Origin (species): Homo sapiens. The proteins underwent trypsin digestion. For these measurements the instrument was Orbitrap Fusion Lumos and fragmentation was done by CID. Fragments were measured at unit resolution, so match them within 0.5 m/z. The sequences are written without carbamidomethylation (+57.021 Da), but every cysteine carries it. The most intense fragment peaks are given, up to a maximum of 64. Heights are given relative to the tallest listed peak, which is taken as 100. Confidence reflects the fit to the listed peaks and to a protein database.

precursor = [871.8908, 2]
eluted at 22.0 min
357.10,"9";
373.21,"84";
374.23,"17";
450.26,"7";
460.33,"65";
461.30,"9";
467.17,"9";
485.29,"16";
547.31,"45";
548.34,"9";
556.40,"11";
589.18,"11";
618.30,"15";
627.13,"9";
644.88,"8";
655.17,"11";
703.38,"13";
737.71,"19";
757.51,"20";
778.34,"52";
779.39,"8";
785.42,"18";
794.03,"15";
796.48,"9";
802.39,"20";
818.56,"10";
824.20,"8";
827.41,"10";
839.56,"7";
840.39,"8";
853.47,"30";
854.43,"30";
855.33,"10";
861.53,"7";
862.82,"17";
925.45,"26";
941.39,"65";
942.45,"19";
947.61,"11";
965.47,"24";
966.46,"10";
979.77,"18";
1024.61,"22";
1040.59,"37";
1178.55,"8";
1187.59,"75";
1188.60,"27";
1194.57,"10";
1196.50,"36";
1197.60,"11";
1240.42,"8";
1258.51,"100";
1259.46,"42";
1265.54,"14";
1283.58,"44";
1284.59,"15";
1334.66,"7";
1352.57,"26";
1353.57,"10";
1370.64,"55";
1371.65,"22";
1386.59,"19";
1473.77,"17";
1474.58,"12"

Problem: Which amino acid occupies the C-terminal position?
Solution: K (lysine).

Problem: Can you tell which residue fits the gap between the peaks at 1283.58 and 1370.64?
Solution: Here the gap is 87.06, a match for serine (S) with its residue mass of 87.03.

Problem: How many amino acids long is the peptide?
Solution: It contains 16 residues.

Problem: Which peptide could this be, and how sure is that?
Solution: GVLSQAM(ox)VM(diox)CASSPEK [highly likely, 90%]

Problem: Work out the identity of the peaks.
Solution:
373.21 y3
460.33 y4
547.31 y5
618.30 y6
778.34 y7
941.39 y8
1040.59 y9
1187.59 y10
1258.51 y11
1386.59 y12
1473.77 y13
794.03 y14^2
357.10 b4
485.29 b5
556.40 b6
703.38 b7
802.39 b8
965.47 b9
1196.50 b11
1283.58 b12
1370.64 b13
1240.42 y11-18
785.42 b8-17
1178.55 b11-18
1265.54 b12-18
1352.57 b13-18
862.82 precursor-18^2
374.23 y3 iso1
461.30 y4 iso1
548.34 y5 iso1
779.39 y7 iso1
942.45 y8 iso1
966.46 b9 iso1
1188.60 y10 iso1
1197.60 b11 iso1
1259.46 y11 iso1
1284.59 b12 iso1
1371.65 b13 iso1
1474.58 y13 iso1